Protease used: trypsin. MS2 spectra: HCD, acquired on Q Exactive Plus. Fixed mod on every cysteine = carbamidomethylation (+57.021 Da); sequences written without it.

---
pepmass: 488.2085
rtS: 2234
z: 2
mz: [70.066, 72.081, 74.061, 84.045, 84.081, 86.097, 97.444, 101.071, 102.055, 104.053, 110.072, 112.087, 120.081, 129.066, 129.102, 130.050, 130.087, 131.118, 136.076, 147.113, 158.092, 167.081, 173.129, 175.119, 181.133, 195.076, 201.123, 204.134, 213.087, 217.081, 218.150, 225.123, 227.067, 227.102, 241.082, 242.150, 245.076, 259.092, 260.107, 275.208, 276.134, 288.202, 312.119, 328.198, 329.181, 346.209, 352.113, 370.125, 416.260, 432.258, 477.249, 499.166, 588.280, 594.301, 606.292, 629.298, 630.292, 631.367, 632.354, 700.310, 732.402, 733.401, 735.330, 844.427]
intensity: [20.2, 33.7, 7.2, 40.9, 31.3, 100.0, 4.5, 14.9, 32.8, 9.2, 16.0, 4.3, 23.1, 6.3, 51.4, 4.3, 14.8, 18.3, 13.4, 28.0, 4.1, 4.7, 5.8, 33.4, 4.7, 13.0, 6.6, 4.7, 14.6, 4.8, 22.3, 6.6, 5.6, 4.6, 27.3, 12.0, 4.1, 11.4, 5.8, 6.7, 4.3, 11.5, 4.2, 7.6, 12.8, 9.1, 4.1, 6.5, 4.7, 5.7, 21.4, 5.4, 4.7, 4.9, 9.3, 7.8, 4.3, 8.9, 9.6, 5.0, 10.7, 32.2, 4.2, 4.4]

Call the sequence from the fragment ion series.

The precursor has m/z 488.2085 and charge 2+, which gives a neutral mass of 974.402 Da.

y-ion ladder, read starting at the C-terminus, from H2O plus a proton (19.018):
y1 147.113: +128.095 = K
y2 218.150: +71.037 = A
y3 346.209: +128.059 = Q
y4 477.249: +131.040 = M
y5 606.292: +129.043 = E
y6 735.330: +129.038 = E
Remainder from the last y ion to MH+: 240.08 = an unresolved gap

b ions, from the N-terminus, starting at a proton (1.007):
b(n) 241.082: +240.075 = an unresolved gap
b(n) 370.125: +129.043 = E
b(n) 499.166: +129.041 = E

The steps fix <240.075>EEMQAK, where a mass stands for residues that they leave open.

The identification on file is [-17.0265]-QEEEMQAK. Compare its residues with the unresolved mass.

240.075 Da is [-17.0265]-QE, whose residues add up to 240.075.
The peptide's calculated mass is 974.402 Da.

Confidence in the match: 99%
Assignments: a1 (84.045), Imm-K-NH3 (84.081), Imm-Q (101.071), Imm-E (102.055), Imm-M (104.053), y1-H2O (129.102), y1-NH3 (130.087), y1 (147.113), y2-NH3 (201.123), a2 (213.087), y2 (218.150), b2 (241.082), y3-H2O (328.198), y3-NH3 (329.181), y3 (346.209), b3-H2O (352.113), b3 (370.125), y4 (477.249), b4 (499.166), y5-H2O (588.280), y5 (606.292), y6 (735.330)